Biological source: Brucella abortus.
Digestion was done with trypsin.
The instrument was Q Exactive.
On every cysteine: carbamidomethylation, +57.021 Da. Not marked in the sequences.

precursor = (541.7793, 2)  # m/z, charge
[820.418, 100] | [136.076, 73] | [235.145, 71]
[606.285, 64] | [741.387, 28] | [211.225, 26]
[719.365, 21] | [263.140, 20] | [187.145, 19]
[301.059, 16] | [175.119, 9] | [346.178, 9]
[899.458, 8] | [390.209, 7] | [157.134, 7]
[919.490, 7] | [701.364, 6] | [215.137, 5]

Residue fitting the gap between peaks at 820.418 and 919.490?
gap=99.072; residue=valine (V); residue mass=99.068

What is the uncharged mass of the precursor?
Take the m/z, subtract 1.00728, multiply what remains by 2, and you get 1081.544 Da.

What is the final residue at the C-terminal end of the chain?
Arginine, i.e. R.

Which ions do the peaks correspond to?
y1 (175.12) | y4 (390.21) | y6 (606.29) | y7 (719.37) | y8 (820.42) | y9 (919.49) | b2 (263.14) | y7-H2O (701.36) | b3-H2O (346.18) | a2 (235.15) | imm(Y) (136.08)

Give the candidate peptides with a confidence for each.
  YVTISETGGR	0.99

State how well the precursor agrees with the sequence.
The calculated m/z comes out at 541.7775, for an error of +3.4 ppm.

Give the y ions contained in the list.
y1, y4, y6, y7, y8 and y9.

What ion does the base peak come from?
The annotation at m/z 820.418 is y8, which stands for the last 8 residues (TISETGGR), charge 1+.

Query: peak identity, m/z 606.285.
The peak at m/z 606.285 is the ion y6, which here means the last 6 residues (SETGGR), charge 1+.